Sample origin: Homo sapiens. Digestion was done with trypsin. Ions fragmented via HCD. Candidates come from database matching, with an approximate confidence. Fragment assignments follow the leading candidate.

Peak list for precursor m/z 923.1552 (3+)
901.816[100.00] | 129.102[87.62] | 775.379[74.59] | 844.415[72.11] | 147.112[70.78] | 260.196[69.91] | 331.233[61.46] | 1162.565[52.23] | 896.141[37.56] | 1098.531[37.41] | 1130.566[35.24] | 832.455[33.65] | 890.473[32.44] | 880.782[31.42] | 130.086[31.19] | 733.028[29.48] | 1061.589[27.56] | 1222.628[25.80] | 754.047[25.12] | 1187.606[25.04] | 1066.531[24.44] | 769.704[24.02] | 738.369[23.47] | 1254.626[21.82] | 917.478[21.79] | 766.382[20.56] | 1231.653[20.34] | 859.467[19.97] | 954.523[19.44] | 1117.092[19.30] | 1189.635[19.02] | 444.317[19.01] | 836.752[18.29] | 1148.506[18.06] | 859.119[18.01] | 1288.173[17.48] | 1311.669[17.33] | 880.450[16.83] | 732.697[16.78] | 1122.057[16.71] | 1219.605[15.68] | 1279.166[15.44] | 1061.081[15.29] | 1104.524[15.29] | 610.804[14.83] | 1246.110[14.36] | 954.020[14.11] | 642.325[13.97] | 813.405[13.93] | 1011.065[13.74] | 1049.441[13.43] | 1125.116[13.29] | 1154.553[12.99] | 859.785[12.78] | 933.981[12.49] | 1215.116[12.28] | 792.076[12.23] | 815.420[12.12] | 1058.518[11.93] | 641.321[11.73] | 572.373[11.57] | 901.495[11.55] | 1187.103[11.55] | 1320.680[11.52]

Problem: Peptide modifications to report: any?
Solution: Yes; oxidation on M3.

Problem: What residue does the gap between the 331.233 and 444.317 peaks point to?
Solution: Here the gap is 113.084, a match for leucine or isoleucine (L/I) with its residue mass of 113.084.

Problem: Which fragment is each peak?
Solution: 901.816 (precursor-64^3), 129.102 (y1-18), 147.112 (y1), 260.196 (y2), 331.233 (y3), 1162.565 (b19^2), 1098.531 (b18^2), 832.455 (y14^2), 880.782 (y22^3 13C), 130.086 (y1-17), 1061.589 (y18^2 13C), 1254.626 (b21^2), 917.478 (precursor-17^3), 954.523 (y16^2 13C), 1189.635 (y20^2), 444.317 (y4), 1311.669 (y22-17^2), 880.450 (y22^3), 1061.081 (y18^2), 1104.524 (b9), 1246.110 (b21-17^2), 954.020 (y16^2), 1125.116 (y19^2), 933.981 (b15^2), 572.373 (y5), 901.495 (y8)

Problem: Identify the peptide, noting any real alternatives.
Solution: KNM(ox)EQTIKDLQHRLDEAEQIALK [99%]